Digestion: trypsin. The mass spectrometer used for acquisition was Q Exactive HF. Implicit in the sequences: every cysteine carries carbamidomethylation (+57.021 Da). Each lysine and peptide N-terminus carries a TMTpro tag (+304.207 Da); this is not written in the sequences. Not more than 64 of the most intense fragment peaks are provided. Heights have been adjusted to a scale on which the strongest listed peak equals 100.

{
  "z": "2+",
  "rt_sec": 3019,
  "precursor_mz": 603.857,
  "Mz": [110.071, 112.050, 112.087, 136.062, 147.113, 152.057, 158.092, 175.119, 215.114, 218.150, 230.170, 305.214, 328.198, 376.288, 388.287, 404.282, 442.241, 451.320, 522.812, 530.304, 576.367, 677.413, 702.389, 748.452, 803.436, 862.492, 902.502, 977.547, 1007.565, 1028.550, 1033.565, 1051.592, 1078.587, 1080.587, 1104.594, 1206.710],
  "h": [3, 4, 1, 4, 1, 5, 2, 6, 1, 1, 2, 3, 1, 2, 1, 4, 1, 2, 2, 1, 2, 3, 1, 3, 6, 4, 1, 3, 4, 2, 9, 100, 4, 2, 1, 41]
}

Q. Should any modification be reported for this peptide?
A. No, none to report.

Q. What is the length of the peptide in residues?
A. Residues: 9.

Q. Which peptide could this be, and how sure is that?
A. VTATANLGR (confident)

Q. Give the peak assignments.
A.
112.087: imm(R-NH3)
158.092: y1-NH3
175.119: y1
215.114: y2-NH3
305.214: whole tag
328.198: y3-NH3
376.288: a1
404.282: b1
442.241: y4-NH3
530.304: y5
576.367: b3
677.413: b4
702.389: y7
748.452: b5
803.436: y8
862.492: b6
1206.710: prec

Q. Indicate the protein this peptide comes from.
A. AP-3 complex subunit beta (Ap3b2, A0ABK0LE23), residues 1058 to 1066; number of other genes with the same peptide: 1.

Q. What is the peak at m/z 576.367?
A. m/z 576.367: b3, the first 3 residues (VTA), charge 1+.

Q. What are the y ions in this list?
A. y1, y5, y7 and y8.

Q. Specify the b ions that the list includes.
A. b1, b3, b4, b5 and b6.